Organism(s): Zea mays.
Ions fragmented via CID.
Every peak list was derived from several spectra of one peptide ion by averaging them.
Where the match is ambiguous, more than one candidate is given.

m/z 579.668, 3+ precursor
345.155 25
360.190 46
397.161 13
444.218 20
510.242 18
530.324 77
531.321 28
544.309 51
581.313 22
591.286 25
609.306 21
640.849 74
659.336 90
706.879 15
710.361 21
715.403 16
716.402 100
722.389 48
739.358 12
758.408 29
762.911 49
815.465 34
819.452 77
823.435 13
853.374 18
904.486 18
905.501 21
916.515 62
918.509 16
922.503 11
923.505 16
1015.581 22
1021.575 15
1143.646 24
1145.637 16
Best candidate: VLLMHQVTVWELIR 0.99
PTMs: none; Formula: C81H133N21O19S; Calculated monoisotopic mass: 1735.9807 Da; Explained intensity: 59%; Backbone bonds with an ion: 9 of 13
Annotation:
345.155 25 none
360.190 46 none
397.161 13 internal MHQ
444.218 20 none
510.242 18 internal LMHQ
530.324 77 y4
531.321 28 y4 M+1
544.309 51 none
581.313 22 none
591.286 25 none
609.306 21 none
640.849 74 y10 2+
659.336 90 none
706.879 15 none
710.361 21 none
715.403 16 none
716.402 100 y5
722.389 48 b6
739.358 12 none
758.408 29 none
762.911 49 y12 2+
815.465 34 y6
819.452 77 y13 2+
823.435 13 none
853.374 18 none
904.486 18 b8-H2O
905.501 21 b8-H2O M+1
916.515 62 y7
918.509 16 none
922.503 11 b8
923.505 16 none
1015.581 22 y8
1021.575 15 b9
1143.646 24 y9
1145.637 16 none